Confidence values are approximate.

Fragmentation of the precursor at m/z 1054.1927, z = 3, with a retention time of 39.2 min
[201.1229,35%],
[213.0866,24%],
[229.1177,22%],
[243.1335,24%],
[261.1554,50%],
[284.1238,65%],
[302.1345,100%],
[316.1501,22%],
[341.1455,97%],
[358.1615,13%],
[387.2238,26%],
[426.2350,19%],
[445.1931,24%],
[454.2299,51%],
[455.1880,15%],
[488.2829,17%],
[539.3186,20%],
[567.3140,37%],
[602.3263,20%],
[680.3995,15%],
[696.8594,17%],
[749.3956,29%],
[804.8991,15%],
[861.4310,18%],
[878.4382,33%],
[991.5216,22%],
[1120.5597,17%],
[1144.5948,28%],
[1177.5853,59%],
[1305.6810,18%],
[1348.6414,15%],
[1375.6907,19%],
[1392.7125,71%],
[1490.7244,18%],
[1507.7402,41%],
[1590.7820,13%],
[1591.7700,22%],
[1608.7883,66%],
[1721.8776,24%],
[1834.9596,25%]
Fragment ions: 261.16 y2 +NK; 488.28 y4 +NI; 602.33 y5 +N; 749.40 y6 +F; 878.44 y7 +E; 991.52 y8 +L; 1120.56 y9 +E; 1177.59 y10 +G; 1305.68 y11 +K; 1392.71 y12 +S; 696.86 y12^2; 1507.74 y13 +N[Deamidated]; 1608.79 y14 +T; 804.90 y14^2; 1721.88 y15 +I; 1834.96 y16 +L; 1144.59 y20^2; 302.13 b3 +VSD; 1375.69 y12-NH3; 1490.72 y13-NH3; 1590.78 y14-H2O; 1591.77 y14-NH3; 284.12 b3-H2O; 201.12 DL-CO internal; 213.09 PD internal; 229.12 DL internal; 243.13 LE internal; 316.15 SDL internal; 341.15 PDQ internal; 358.16 DLE internal; 445.19 SDLE internal; 454.23 PDQI internal; 455.19 NPDQ internal; 567.31 PDQIL internal; 680.40 PDQILI internal
First choice: VSDLETNNPDQILITN[Deamidated]SKGELEFNNINK
Chance of being right: 99%
Formula: C135H218N36O51
Explained intensity: 92%
Source protein: Trimeric autotransporter adhesin (Fjoh_2050, A5FI90)
Protein positions: 10-37
Organism: Flavobacterium johnsoniae
Precursor neutral mass: 3159.556 Da

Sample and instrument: Species: Flavobacterium johnsoniae UW101. Proteolytic enzyme: trypsin. Analysis was carried out on Orbitrap Fusion Lumos.